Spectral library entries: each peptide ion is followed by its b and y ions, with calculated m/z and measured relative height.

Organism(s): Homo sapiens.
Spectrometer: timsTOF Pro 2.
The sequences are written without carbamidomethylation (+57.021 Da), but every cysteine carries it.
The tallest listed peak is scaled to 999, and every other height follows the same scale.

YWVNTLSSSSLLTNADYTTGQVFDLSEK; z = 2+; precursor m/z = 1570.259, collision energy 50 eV
350.150:944 b(2)
563.261:643 b(4)
738.367:534 y(6)
777.393:999 b(6)
864.425:671 b(7)
1123.563:821 y(10)
1351.689:520 b(12)

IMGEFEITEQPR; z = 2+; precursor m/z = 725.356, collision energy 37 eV
400.230:999 y(3)
431.196:634 b(4)
529.273:707 y(4)
578.264:634 b(5)
630.321:280 y(5)
707.307:426 b(6)
743.405:804 y(6)
820.391:536 b(7)
872.447:463 y(7)
1019.516:950 y(8)
1148.558:268 y(9)
1178.540:122 b(10)
1205.580:828 y(10)

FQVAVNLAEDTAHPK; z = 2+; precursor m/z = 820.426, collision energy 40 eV
244.166:482 y(2)
276.134:956 b(2)
375.203:276 b(3)
446.240:500 b(4)
545.308:181 b(5)
553.309:999 y(5)
981.500:542 y(9)
1095.543:698 y(10)
1194.611:276 y(11)
1265.648:164 y(12)
1364.717:207 y(13)

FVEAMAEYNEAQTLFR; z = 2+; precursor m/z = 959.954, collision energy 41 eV
247.144:684 b(2)
322.187:495 y(2)
376.187:387 b(3)
435.271:828 y(3)
447.224:999 b(4)
536.319:405 y(4)
578.264:675 b(5)
649.301:504 b(6)
664.378:540 y(5)
735.415:774 y(6)
778.344:567 b(7)
864.457:207 y(7)
941.407:351 b(8)
978.500:495 y(8)
1055.450:324 b(9)
1141.564:342 y(9)
1184.493:306 b(10)
1270.606:198 y(10)
1341.643:342 y(11)
1472.684:189 y(12)
1543.721:288 y(13)
1672.764:243 y(14)

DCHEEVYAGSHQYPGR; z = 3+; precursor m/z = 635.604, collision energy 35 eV
329.193:568 y(3)
379.191:348 y(6)^2
413.124:352 b(3)
422.707:265 y(7)^2
451.217:365 y(8)^2
486.736:340 y(9)^2
492.257:257 y(4)
542.166:290 b(4)
568.268:294 y(10)^2
617.802:386 y(11)^2
620.315:999 y(5)
643.249:220 b(11)^2
671.209:79 b(5)
682.323:332 y(12)^2
707.278:220 b(12)^2
746.844:207 y(13)^2
757.374:224 y(6)
770.277:178 b(6)
815.374:162 y(14)^2
837.336:199 b(14)^2
844.406:236 y(7)
901.427:170 y(8)
933.341:224 b(7)
972.465:323 y(9)
1004.378:158 b(8)
1135.528:108 y(10)
1234.596:199 y(11)

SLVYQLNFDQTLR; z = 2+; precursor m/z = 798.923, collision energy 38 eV
300.192:999 b(3)
463.255:427 b(4)
591.314:381 b(5)
632.336:418 y(5)
779.405:82 y(6)
893.448:218 y(7)
965.509:272 b(8)
1006.532:218 y(8)
1134.590:599 y(9)
1297.654:82 y(10)

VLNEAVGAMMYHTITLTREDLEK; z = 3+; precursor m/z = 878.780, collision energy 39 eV
327.203:285 b(3)
395.209:677 y(6)^2
456.245:360 b(4)
527.282:329 b(5)
626.351:335 b(6)
683.372:348 b(7)
728.394:152 y(12)^2
754.409:266 b(8)
875.446:449 y(14)^2
923.466:759 b(17)^2
976.484:215 y(16)^2
1004.995:999 y(17)^2
1054.529:348 y(18)^2
1090.048:480 y(19)^2
1154.569:234 y(20)^2
1211.591:417 y(21)^2
1217.674:392 y(10)
1244.614:272 b(22)^2

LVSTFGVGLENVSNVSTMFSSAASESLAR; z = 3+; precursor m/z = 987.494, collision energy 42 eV
628.801:950 y(12)^2
662.347:704 y(6)
704.398:999 b(7)
733.384:819 y(7)
761.419:770 b(8)
804.421:524 y(8)
891.453:327 y(9)
978.485:573 y(10)
979.468:589 y(19)^2
1003.546:917 b(10)
1125.553:704 y(11)
1129.042:819 y(22)^2
1256.594:589 y(12)
1303.689:491 b(13)

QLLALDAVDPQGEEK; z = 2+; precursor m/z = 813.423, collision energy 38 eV
242.150:532 b(2)
276.155:685 y(2)
355.234:423 b(3)
405.198:401 y(3)
426.271:715 b(4)
462.219:430 y(4)
539.355:416 b(5)
590.278:598 y(5)
687.331:379 y(6)
725.419:387 b(7)
802.358:999 y(7)
824.488:109 b(8)
901.426:175 y(8)
939.515:139 b(9)
972.463:168 y(9)
1087.490:591 y(10)
1200.574:241 y(11)
1271.611:95 y(12)

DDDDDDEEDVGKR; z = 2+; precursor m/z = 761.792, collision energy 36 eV
459.304:723 y(4)
461.115:880 b(4)
574.331:644 y(5)
691.169:408 b(6)
703.373:999 y(6)
832.416:828 y(7)
1062.470:145 y(9)

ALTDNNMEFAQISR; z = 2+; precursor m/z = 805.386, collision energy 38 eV
262.151:866 y(2)
375.235:855 y(3)
401.203:233 b(4)
503.294:611 y(4)
515.246:444 b(5)
574.331:710 y(5)
629.289:422 b(6)
721.399:666 y(6)
760.329:621 b(7)
850.442:577 y(7)
889.372:733 b(8)
981.482:999 y(8)
1095.525:855 y(9)
1107.478:599 b(10)
1209.568:289 y(10)
1324.595:244 y(11)
1425.643:289 y(12)

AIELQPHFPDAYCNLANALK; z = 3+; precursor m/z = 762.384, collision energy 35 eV
260.197:691 y(2)
314.171:75 b(3)
427.255:999 b(4)
445.277:500 y(4)
516.314:458 y(5)
517.277:333 b(9)^2
610.309:491 b(11)^2
629.398:308 y(6)
675.330:841 y(12)^2
743.441:708 y(7)
789.425:75 b(7)
817.393:283 y(14)^2
865.920:183 y(15)^2
885.419:516 b(15)^2
903.472:408 y(8)
920.938:450 b(16)^2
986.491:441 y(17)^2
1051.012:383 y(18)^2
1066.535:433 y(9)
1070.020:325 b(19)^2
1148.573:316 b(10)
1349.652:358 y(12)
1382.674:433 b(12)
1496.720:183 y(13)

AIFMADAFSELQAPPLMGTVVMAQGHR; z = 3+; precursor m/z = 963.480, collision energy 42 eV
332.197:461 b(3)
369.199:567 y(3)
463.237:577 b(4)
497.258:480 y(4)
534.274:96 b(5)
568.295:346 y(5)
593.795:557 y(11)^2
649.301:355 b(6)
699.336:355 y(6)
747.389:999 y(14)^2
782.908:471 y(15)^2
798.404:192 y(7)
954.439:240 b(9)
968.001:557 y(18)^2
1011.517:845 y(19)^2
1083.482:230 b(10)
1085.051:480 y(20)^2
1120.569:538 y(21)^2
1178.083:749 y(22)^2
1213.601:557 y(23)^2
1279.122:845 y(24)^2
1493.772:528 y(14)

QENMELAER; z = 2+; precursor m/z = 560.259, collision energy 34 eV
304.162:690 y(2)
375.199:511 y(3)
488.283:382 y(4)
617.325:864 y(5)
745.319:152 b(6)
748.366:505 y(6)
862.409:999 y(7)
991.451:421 y(8)